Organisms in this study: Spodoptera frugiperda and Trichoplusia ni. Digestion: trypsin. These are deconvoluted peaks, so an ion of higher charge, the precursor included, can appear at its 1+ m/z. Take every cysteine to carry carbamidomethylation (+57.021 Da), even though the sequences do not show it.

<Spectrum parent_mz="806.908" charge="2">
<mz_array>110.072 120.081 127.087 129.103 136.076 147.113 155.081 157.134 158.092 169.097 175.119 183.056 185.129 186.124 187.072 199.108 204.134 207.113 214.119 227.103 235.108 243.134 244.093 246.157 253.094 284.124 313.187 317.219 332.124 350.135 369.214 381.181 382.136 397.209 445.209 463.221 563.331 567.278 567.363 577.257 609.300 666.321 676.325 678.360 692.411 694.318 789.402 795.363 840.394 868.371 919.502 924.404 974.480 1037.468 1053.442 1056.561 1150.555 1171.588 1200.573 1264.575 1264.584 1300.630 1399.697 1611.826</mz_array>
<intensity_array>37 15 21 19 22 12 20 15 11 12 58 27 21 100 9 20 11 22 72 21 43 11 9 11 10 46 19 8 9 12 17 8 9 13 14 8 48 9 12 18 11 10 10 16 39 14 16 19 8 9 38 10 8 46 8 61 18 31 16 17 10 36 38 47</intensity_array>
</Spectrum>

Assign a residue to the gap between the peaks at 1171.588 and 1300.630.
The gap equals 129.042 and corresponds to glutamate (E), which has a residue mass of 129.043.

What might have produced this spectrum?
1. NVVEN(deam)HIQDFQLR - 99%

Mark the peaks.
[(110.072, "immonium H"), (120.081, "immonium F"), (158.092, "y1-17"), (175.119, "y1"), (186.124, "a2"), (214.119, "b2"), (244.093, "int QD"), (253.094, "int N(deam)H"), (313.187, "b3"), (382.136, "int EN(deam)H"), (563.331, "y4"), (666.321, "a6"), (678.360, "y5"), (694.318, "b6"), (919.502, "y7"), (1056.561, "y8"), (1171.588, "y9"), (1300.630, "y10"), (1399.697, "y11")]

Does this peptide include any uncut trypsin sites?
There are none.

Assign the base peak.
For m/z 186.124, the assignment is a2: the first 2 residues (NV), charge 1+, minus CO.

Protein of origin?
Dolichyl-diphosphooligosaccharide--protein glycosyltransferase subunit 1 (LOC118271897, A0A9R0D869, Spodoptera frugiperda), residues 436 to 448 (not unique: other genes encoding it, 2).

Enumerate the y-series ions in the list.
y1, y4, y5, y7, y8, y9, y10 and y11.